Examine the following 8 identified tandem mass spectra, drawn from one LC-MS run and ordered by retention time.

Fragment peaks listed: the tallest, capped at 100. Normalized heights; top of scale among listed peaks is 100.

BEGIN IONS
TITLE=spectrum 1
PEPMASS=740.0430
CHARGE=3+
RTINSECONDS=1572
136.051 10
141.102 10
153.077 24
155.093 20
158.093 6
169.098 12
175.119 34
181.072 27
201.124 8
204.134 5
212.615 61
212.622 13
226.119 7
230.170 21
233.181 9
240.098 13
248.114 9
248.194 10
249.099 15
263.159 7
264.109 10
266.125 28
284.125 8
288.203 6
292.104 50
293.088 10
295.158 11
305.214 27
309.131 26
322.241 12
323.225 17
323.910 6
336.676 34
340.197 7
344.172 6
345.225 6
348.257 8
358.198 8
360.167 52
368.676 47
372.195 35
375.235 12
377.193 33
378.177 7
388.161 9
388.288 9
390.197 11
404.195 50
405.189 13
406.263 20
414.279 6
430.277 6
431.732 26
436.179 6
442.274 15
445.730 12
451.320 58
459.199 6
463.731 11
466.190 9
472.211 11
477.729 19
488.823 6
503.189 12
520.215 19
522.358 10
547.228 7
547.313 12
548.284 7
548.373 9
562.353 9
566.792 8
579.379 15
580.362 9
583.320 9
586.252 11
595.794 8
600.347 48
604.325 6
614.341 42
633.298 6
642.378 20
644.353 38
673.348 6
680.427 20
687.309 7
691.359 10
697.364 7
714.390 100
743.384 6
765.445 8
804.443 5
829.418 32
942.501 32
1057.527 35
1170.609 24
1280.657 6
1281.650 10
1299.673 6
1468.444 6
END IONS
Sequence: [+304.2071]-HM[+15.9949]M[+15.9949]AFIEQEANEK[+304.2071] - fairly high
Modifications: a TMTpro tag on the N-terminus, oxidation on M2, oxidation on M3 and a TMTpro tag on K13
Theoretical neutral mass: 2217.1055 Da
Error: +0.7 ppm
Annotated peaks: [(451.320, "y1 +K[+304.2071]"), (580.362, "y2 +E"), (765.445, "y4 +AN"), (442.274, "b1 +[+304.2071]-H"), (295.158, "b2(2+) +M[+15.9949]"), (368.676, "b3(2+) +M[+15.9949]"), (404.195, "b4(2+) +A"), (477.729, "b5(2+) +F"), (562.353, "y2-H2O"), (697.364, "y9-H2O(2+)"), (743.384, "b4-CH4SO"), (414.279, "a1"), (305.214, "cleaved tag")]

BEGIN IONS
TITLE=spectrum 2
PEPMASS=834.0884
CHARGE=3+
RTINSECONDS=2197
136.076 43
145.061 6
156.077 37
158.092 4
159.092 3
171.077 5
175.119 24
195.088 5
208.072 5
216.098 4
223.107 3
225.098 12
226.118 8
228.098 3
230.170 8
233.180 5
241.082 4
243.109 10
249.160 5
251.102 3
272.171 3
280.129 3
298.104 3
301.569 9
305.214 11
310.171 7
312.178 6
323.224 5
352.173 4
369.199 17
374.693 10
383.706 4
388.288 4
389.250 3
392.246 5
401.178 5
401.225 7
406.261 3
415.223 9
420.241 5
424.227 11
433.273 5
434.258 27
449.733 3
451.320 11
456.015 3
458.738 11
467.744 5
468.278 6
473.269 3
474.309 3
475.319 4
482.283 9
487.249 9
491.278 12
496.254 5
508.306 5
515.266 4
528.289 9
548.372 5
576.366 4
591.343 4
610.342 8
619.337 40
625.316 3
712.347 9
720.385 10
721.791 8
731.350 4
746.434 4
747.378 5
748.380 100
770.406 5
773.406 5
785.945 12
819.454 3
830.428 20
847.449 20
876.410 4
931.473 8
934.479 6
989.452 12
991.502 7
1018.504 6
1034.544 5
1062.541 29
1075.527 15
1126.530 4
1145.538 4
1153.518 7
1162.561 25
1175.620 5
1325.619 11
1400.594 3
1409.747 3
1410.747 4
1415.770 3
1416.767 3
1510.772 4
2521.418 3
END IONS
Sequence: [+304.2071]-EGQEVSGALYSGSTGYQIGHR - high
Modifications: a TMTpro tag on the N-terminus
Theoretical neutral mass: 2499.2315 Da
Error: +4.8 ppm
Annotated peaks: [(175.119, "y1 +R"), (312.178, "y2 +H"), (369.199, "y3 +G"), (482.283, "y4 +I"), (610.342, "y5 +Q"), (773.406, "y6 +Y"), (830.428, "y7 +G"), (931.473, "y8 +T"), (1018.504, "y9 +S"), (1075.527, "y10 +G"), (1162.561, "y11 +S"), (1325.619, "y12 +Y"), (434.258, "b1 +[+304.2071]-E"), (491.278, "b2 +G"), (619.337, "b3 +Q"), (748.380, "b4 +E"), (847.449, "b5 +V"), (934.479, "b6 +S"), (991.502, "b7 +G"), (1062.541, "b8 +A"), (1175.620, "b9 +L"), (158.092, "y1-NH3"), (352.173, "y3-NH3"), (1145.538, "y11-NH3"), (473.269, "b2-H2O"), (731.350, "b4-NH3"), (406.261, "a1"), (591.343, "a3"), (720.385, "a4"), (819.454, "a5"), (1034.544, "a8"), (145.061, "int(SG)"), (195.088, "int(GH)"), (216.098, "int(SGA)"), (223.107, "int(YS-CO)"), (251.102, "int(YS)"), (136.076, "immonium Y"), (305.214, "cleaved tag")]

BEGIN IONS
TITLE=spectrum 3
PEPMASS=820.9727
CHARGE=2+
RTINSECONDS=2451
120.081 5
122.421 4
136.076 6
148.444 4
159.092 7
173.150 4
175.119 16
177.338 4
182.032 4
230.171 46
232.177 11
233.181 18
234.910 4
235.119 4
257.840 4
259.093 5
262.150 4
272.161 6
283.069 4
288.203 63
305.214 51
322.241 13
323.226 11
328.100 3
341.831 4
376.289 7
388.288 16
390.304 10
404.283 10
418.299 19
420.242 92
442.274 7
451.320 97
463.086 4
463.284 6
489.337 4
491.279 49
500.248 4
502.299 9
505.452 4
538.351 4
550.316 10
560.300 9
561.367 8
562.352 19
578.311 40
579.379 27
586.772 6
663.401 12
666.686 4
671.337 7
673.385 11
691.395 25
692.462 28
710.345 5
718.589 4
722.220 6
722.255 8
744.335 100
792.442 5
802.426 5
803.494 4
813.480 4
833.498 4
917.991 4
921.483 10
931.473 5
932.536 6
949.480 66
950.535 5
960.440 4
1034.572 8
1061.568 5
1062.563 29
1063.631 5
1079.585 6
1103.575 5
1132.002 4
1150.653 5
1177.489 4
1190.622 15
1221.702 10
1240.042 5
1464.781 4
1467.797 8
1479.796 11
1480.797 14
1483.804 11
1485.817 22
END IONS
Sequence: [+304.2071]-DASLEELQK[+304.2071] - high
Modifications: a TMTpro tag on the N-terminus and a TMTpro tag on K9
Theoretical neutral mass: 1639.9278 Da
Error: +1.9 ppm
Annotated peaks: [(451.320, "y1 +K[+304.2071]"), (579.379, "y2 +Q"), (692.462, "y3 +L"), (1063.631, "y6 +LEE"), (1221.702, "y8 +AS"), (420.242, "b1 +[+304.2071]-D"), (491.279, "b2 +A"), (578.311, "b3 +S"), (691.395, "b4 +L"), (949.480, "b6 +EE"), (1062.563, "b7 +L"), (1190.622, "b8 +Q"), (561.367, "y2-H2O"), (562.352, "y2-NH3"), (803.494, "y4-H2O"), (932.536, "y5-H2O"), (560.300, "b3-H2O"), (673.385, "b4-H2O"), (802.426, "b5-H2O"), (931.473, "b6-H2O"), (463.284, "a2"), (550.316, "a3"), (663.401, "a4"), (921.483, "a6"), (1034.572, "a7"), (259.093, "int(EE)"), (272.161, "int(ASL)"), (305.214, "cleaved tag")]

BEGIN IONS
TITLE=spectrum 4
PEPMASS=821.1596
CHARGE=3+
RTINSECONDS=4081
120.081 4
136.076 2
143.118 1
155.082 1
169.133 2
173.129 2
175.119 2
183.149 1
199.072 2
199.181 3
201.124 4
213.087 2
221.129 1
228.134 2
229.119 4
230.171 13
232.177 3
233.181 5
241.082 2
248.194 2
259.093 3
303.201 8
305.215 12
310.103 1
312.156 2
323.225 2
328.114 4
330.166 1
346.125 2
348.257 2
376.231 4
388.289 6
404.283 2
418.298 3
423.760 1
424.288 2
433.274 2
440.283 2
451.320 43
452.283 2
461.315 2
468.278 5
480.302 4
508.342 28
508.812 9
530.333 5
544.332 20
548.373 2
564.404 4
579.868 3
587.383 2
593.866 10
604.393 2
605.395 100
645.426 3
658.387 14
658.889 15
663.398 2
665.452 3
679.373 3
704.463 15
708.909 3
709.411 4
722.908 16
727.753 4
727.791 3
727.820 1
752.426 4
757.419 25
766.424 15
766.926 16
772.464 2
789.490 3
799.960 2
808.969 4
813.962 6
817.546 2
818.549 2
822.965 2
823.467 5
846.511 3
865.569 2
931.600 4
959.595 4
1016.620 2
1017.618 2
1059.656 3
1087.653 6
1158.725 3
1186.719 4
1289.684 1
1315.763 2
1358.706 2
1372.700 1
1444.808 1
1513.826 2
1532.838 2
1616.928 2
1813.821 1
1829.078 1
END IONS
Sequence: [+304.2071]-RGSALGIGAVEESLIVPGK[+304.2071] - high
Modifications: a TMTpro tag on the N-terminus and a TMTpro tag on K19
Theoretical neutral mass: 2460.4561 Da
Error: +0.4 ppm
Annotated peaks: [(451.320, "y1 +K[+304.2071]"), (508.342, "y2 +G"), (605.395, "y3 +P"), (303.201, "y3(2+)"), (704.463, "y4 +V"), (817.546, "y5 +I"), (461.315, "b1 +[+304.2071]-R"), (789.490, "b5"), (846.511, "b6 +G"), (423.760, "b6(2+)"), (959.595, "b7 +I"), (480.302, "b7(2+)"), (1016.620, "b8 +G"), (508.812, "b8(2+)"), (1087.653, "b9 +A"), (544.332, "b9(2+)"), (1186.719, "b10 +V"), (593.866, "b10(2+)"), (1315.763, "b11 +E"), (658.387, "b11(2+)"), (1444.808, "b12 +E"), (722.908, "b12(2+)"), (766.424, "b13(2+) +S"), (822.965, "b14(2+) +L"), (587.383, "y3-H2O"), (772.464, "b5-NH3"), (1513.826, "b13-H2O"), (757.419, "b13-H2O(2+)"), (813.962, "b14-H2O(2+)"), (931.600, "a7"), (1059.656, "a9"), (1158.725, "a10"), (155.082, "int(PG)"), (173.129, "int(SL-CO)"), (201.124, "int(SL)"), (228.134, "int(GIG)"), (229.119, "int(VE)"), (241.082, "int(EE-H2O)"), (259.093, "int(EE)"), (312.156, "int(ESL-H2O)"), (328.114, "int(EES-H2O)"), (330.166, "int(ESL)"), (346.125, "int(EES)"), (305.215, "cleaved tag"), (658.889, "b11(2+) iso1"), (766.926, "b13(2+) iso1"), (1017.618, "b8 iso1")]

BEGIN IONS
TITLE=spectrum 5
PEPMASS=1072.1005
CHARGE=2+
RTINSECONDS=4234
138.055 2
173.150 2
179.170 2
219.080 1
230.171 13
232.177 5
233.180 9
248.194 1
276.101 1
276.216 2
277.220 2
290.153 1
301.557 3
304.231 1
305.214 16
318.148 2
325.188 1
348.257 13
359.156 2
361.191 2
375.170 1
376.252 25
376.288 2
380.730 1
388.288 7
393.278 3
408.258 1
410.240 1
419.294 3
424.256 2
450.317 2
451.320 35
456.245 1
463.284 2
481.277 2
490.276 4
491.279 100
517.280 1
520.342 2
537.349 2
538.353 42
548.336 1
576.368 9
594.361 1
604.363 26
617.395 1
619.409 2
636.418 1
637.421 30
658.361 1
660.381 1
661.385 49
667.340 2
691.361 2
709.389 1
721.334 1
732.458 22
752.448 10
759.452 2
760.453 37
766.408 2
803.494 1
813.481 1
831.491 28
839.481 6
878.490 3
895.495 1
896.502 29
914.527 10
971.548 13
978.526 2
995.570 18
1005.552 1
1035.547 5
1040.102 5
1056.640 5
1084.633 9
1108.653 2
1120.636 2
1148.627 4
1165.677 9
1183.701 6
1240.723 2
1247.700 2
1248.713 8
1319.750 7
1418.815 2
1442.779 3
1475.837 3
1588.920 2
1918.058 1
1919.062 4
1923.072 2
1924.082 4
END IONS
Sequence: [+304.2071]-ADIGVAM[+15.9949]GIVGSDVSK[+304.2071] - high
Modifications: a TMTpro tag on the N-terminus, oxidation on M7 and a TMTpro tag on K16
Theoretical neutral mass: 2142.1852 Da
Error: +0.6 ppm
Annotated peaks: [(451.320, "y1 +K[+304.2071]"), (538.353, "y2 +S"), (637.421, "y3 +V"), (752.448, "y4 +D"), (839.481, "y5 +S"), (896.502, "y6 +G"), (995.570, "y7 +V"), (1108.653, "y8 +I"), (1165.677, "y9 +G"), (376.252, "b1 +[+304.2071]-A"), (491.279, "b2 +D"), (604.363, "b3 +I"), (661.385, "b4 +G"), (760.453, "b5 +V"), (831.491, "b6 +A"), (978.526, "b7 +M[+15.9949]"), (1035.547, "b8 +G"), (1148.627, "b9 +I"), (1247.700, "b10 +V"), (520.342, "y2-H2O"), (619.409, "y3-H2O"), (878.490, "y6-H2O"), (1248.713, "y10-CH4SO"), (1319.750, "y11-CH4SO"), (1418.815, "y12-CH4SO"), (1475.837, "y13-CH4SO"), (1588.920, "y14-CH4SO"), (813.481, "b6-H2O"), (914.527, "b7-CH4SO"), (971.548, "b8-CH4SO"), (1084.633, "b9-CH4SO"), (1183.701, "b10-CH4SO"), (1240.723, "b11-CH4SO"), (1442.779, "b13-CH4SO"), (348.257, "a1"), (463.284, "a2"), (576.368, "a3"), (732.458, "a5"), (803.494, "a6"), (1120.636, "a9"), (1040.102, "parent-CH4SO(2+)"), (219.080, "int(AM[+15.9949])"), (276.101, "int(AM[+15.9949]G)"), (318.148, "int(VAM[+15.9949])"), (359.156, "int(VGSD)"), (375.170, "int(GVAM[+15.9949])"), (305.214, "cleaved tag")]

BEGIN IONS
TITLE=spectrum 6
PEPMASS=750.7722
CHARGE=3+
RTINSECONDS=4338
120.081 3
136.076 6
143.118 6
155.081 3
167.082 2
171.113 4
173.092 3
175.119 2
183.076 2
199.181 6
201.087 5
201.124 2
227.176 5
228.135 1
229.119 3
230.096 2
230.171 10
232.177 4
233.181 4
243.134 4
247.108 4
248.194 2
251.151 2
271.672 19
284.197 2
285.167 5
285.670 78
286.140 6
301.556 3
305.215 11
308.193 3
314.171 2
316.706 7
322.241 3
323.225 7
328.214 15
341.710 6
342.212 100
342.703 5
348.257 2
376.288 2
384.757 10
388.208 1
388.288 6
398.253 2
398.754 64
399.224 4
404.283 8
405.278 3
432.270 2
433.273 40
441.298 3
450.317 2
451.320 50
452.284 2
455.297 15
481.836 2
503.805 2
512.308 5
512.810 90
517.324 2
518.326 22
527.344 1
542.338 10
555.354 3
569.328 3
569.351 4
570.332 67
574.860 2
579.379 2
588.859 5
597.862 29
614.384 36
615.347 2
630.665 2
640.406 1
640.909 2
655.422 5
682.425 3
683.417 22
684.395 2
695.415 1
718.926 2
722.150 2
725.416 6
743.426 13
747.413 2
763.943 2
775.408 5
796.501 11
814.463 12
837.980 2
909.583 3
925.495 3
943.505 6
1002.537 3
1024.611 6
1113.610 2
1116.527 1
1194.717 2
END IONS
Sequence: [+304.2071]-QHLLLDLGLEAEYK[+304.2071] - high
Modifications: a TMTpro tag on the N-terminus and a TMTpro tag on K14
Theoretical neutral mass: 2249.2917 Da
Error: +1.4 ppm
Annotated peaks: [(451.320, "y1 +K[+304.2071]"), (614.384, "y2 +Y"), (743.426, "y3 +E"), (814.463, "y4 +A"), (943.505, "y5 +E"), (1113.610, "y7 +GL"), (433.273, "b1 +[+304.2071]-Q"), (570.332, "b2 +H"), (285.670, "b2(2+)"), (683.417, "b3 +L"), (342.212, "b3(2+)"), (796.501, "b4 +L"), (398.754, "b4(2+)"), (909.583, "b5 +L"), (455.297, "b5(2+)"), (1024.611, "b6 +D"), (512.810, "b6(2+)"), (569.351, "b7(2+) +L"), (1194.717, "b8 +G"), (597.862, "b8(2+)"), (718.926, "b10(2+) +LE"), (725.416, "y3-H2O"), (399.224, "y4-NH3(2+)"), (925.495, "y5-H2O"), (503.805, "b6-H2O(2+)"), (588.859, "b8-H2O(2+)"), (405.278, "a1"), (542.338, "a2"), (655.422, "a3"), (143.118, "int(LG-CO)"), (171.113, "int(LG)"), (173.092, "int(EA-CO)"), (183.076, "int(EA-H2O)"), (199.181, "int(LL-CO)"), (201.087, "int(EA)"), (201.124, "int(LD-CO)"), (227.176, "int(LL)"), (229.119, "int(LD)"), (243.134, "int(LE)"), (251.151, "int(HL)"), (284.197, "int(LGL)"), (286.140, "int(DLG)"), (314.171, "int(LEA)"), (136.076, "immonium Y"), (305.215, "cleaved tag")]

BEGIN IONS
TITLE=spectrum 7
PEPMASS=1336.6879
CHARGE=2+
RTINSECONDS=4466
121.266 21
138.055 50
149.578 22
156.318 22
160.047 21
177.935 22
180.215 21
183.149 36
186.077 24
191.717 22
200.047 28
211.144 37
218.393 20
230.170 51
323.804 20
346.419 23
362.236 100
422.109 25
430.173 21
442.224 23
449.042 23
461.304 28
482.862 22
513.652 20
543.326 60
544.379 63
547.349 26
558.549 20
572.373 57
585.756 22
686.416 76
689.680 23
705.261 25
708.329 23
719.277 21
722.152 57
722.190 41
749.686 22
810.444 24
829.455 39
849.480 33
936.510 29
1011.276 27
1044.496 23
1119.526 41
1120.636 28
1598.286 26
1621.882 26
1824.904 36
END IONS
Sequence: [+304.2071]-GPINYSLAGTYIC[+57.0215]EATNPIGTR - fairly high
Modifications: a TMTpro tag on the N-terminus and carbamidomethylation on C13
Theoretical neutral mass: 2671.3600 Da
Error: +0.5 ppm
Annotated peaks: [(543.326, "y5"), (829.455, "y8 +ATN"), (362.236, "b1 +[+304.2071]-G"), (572.373, "b3 +PI"), (686.416, "b4 +N"), (849.480, "b5 +Y"), (936.510, "b6 +S"), (1120.636, "b8 +LA"), (544.379, "a3")]

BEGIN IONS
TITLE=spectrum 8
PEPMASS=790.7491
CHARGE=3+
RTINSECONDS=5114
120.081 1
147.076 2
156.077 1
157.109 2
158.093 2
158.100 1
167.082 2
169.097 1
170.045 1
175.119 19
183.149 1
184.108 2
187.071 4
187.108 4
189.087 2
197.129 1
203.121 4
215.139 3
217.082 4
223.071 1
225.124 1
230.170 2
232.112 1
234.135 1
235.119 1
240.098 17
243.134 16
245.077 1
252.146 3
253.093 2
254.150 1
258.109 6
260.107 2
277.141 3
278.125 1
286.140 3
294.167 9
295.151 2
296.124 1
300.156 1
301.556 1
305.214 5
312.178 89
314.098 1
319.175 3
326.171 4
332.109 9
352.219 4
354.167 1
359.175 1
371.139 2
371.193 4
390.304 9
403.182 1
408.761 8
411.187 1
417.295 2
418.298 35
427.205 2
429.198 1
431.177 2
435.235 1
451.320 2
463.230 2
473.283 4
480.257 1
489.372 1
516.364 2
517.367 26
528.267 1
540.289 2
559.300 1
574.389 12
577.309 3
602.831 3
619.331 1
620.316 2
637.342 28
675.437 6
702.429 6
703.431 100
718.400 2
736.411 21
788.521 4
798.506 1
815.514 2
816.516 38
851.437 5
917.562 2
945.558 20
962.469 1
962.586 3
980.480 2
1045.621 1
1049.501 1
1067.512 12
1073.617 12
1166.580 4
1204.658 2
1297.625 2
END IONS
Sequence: [+304.2071]-IVGELEQMVSEDVPLDHR - high
Modifications: a TMTpro tag on the N-terminus
Theoretical neutral mass: 2369.2222 Da
Error: +1.4 ppm
Annotated peaks: [(175.119, "y1 +R"), (312.178, "y2 +H"), (427.205, "y3 +D"), (540.289, "y4 +L"), (637.342, "y5 +P"), (319.175, "y5(2+)"), (736.411, "y6 +V"), (851.437, "y7 +D"), (980.480, "y8 +E"), (1067.512, "y9 +S"), (1166.580, "y10 +V"), (1297.625, "y11 +M"), (418.298, "b1 +[+304.2071]-I"), (517.367, "b2 +V"), (574.389, "b3 +G"), (703.431, "b4 +E"), (816.516, "b5 +L"), (945.558, "b6 +E"), (1073.617, "b7 +Q"), (1204.658, "b8 +M"), (157.109, "y1-H2O"), (158.093, "y1-NH3"), (294.167, "y2-H2O"), (295.151, "y2-NH3"), (619.331, "y5-H2O"), (620.316, "y5-NH3"), (718.400, "y6-H2O"), (962.469, "y8-H2O"), (1049.501, "y9-H2O"), (798.506, "b5-H2O"), (390.304, "a1"), (489.372, "a2"), (675.437, "a4"), (788.521, "a5"), (917.562, "a6"), (1045.621, "a7"), (169.097, "int(VS-H2O)"), (187.071, "int(GE)"), (187.108, "int(VS)"), (189.087, "int(SE-CO)"), (197.129, "int(VP)"), (215.139, "int(EL-CO)"), (217.082, "int(SE)"), (225.124, "int(EL-H2O)"), (232.112, "int(QM-CO)"), (240.098, "int(EQ-H2O)"), (243.134, "int(EL)"), (245.077, "int(ED)"), (253.093, "int(DH)"), (258.109, "int(EQ)"), (260.107, "int(QM)"), (286.140, "int(VGE)"), (300.156, "int(GEL)"), (314.098, "int(SED-H2O)"), (326.171, "int(PLD)"), (332.109, "int(SED)"), (359.175, "int(QMV)"), (371.193, "int(LEQ)"), (429.198, "int(GELE)"), (431.177, "int(VSED)"), (463.230, "int(PLDH)"), (305.214, "cleaved tag")]

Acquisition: organism=Rattus norvegicus. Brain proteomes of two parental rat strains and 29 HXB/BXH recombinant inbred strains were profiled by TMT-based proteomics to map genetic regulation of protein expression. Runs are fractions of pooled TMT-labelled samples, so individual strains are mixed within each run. The sample: material: whole brain. Cleavage enzyme: trypsin. Mass spectrometer Orbitrap Fusion, fragmentation HCD.